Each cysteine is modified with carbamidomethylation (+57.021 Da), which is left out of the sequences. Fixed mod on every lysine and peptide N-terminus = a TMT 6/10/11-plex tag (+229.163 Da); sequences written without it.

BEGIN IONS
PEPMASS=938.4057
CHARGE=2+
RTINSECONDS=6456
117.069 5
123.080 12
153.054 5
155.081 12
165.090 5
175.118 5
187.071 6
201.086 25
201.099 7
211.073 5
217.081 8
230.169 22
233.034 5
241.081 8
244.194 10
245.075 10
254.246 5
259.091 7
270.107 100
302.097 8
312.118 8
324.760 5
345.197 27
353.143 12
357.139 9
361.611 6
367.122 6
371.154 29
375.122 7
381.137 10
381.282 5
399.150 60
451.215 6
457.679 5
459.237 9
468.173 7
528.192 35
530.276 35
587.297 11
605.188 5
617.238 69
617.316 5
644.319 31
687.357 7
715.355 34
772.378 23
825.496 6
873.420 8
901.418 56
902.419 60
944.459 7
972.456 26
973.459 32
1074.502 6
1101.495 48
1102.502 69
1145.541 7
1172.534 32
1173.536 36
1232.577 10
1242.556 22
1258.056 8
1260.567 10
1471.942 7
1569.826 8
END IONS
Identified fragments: {"y6": 617.238, "b1": 345.197, "b3": 459.237, "b4": 530.276, "b5": 587.297, "b6": 644.319, "b7": 715.355, "b8": 772.378, "b9": 901.418, "b10": 972.456, "b11": 1101.495, "b12": 1172.534, "y2-H2O": 201.086, "a7": 687.357, "a9": 873.420, "a10": 944.459, "internal PGD": 270.107, "internal GDE": 302.097, "internal SPGD": 357.139, "internal PGDE": 399.150, "internal PGDEE": 528.192, "tag ion": 230.169, "b9 isotope": 902.419, "b12 isotope": 1173.536}
Peptide call: DGGAGGAGEAEASPGDEEA, 0.99
Formula: C71[13C]4H115N20[15N]O35
Precursor error: -0.0 ppm
Explained intensity: 65%
Cleavages seen: 12 of 18
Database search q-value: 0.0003
Order not fixed by the main ion series: P14-A19

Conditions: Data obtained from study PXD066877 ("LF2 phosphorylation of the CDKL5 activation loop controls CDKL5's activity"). Taxon: Chlamydomonas reinhardtii. Sample details: method: TMT 6-plex, Q Exactive Plus. The digesting enzyme was trypsin. MS2 fragmentation method: HCD.